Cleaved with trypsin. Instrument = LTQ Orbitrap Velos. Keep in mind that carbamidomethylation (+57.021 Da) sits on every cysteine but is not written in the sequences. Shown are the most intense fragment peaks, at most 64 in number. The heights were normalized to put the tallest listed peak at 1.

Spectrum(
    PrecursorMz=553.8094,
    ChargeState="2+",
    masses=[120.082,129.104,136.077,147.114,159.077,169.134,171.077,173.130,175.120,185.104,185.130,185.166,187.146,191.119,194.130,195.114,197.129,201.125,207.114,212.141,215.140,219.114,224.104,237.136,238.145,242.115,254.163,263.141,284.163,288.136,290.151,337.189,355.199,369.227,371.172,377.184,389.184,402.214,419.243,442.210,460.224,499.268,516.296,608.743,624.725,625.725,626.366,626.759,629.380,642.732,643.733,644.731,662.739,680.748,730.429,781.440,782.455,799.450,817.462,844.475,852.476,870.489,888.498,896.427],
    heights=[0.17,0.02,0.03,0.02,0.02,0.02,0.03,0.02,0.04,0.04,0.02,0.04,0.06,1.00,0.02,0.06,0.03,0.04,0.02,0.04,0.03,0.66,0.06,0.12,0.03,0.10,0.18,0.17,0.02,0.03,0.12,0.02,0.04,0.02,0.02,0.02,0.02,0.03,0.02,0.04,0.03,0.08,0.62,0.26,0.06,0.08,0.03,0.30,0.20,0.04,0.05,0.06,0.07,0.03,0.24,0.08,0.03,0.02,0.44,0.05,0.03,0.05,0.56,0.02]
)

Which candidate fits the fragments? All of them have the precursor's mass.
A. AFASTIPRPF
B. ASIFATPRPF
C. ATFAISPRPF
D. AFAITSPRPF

Answer: A
The counts of b and y ions that match are 11 for A, 5 for B, 4 for C and 8 for D.

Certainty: 99%
Matched peaks: 191.119 is a2; 219.114 is b2; 516.296 is y4; 888.498 is y8; 817.462 is y7; 730.429 is y6; 629.380 is y5; 254.163 is int. PR; 120.082 is imm. F; 263.141 is y2; 290.151 is b3; 499.268 is y4-NH3; 187.146 is int. TI-CO; 870.489 is y8-H2O; 844.475 is b8; 460.224 is b5-H2O; 215.140 is int. TI; 402.214 is y3-NH3; 197.129 is int. TI-H2O; 419.243 is y3; 159.077 is int. AS; 377.184 is b4; 799.450 is y7-H2O